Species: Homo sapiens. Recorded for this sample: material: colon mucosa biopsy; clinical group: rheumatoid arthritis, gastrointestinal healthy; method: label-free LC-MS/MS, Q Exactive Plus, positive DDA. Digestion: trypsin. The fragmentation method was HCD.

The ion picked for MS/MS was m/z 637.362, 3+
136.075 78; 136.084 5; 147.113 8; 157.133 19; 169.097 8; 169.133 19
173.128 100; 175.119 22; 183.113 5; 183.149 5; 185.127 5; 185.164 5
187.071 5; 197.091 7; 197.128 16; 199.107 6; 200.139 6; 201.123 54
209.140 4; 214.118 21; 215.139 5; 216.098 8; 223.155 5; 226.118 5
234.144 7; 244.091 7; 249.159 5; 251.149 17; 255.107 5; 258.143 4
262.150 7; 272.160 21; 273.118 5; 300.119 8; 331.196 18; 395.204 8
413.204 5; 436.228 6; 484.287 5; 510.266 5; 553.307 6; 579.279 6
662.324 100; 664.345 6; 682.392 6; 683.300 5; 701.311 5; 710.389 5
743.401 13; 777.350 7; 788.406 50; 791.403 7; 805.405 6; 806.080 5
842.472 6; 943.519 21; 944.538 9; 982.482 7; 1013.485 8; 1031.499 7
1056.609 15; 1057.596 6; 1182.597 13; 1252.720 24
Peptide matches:
#1 SIAIGSQPVLTVGTTHISK at M+1 (prob. 90%)
Modifications: none
Elemental formula: C84H145N23O27
Monoisotopic mass: 1908.0680 Da
Bond coverage: 10 of 18
Measured neutral mass: 1909.064 Da (M+1 peak)
Stretches of unproven order: S1-I2, I4-Q7, P8-V9, G13-T15, H16-I17
Fragment annotation: y1 (147.11); y2 (234.14); y4 (484.29); y7 (743.40); y8 (842.47); y9 (943.52); y10 (1056.61); y12 (1252.72); b2 (201.12); b3 (272.16); b2-H2O (183.11); a2 (173.13); int. GSQ-H2O (255.11); int. IGS (258.14); int. GSQ (273.12)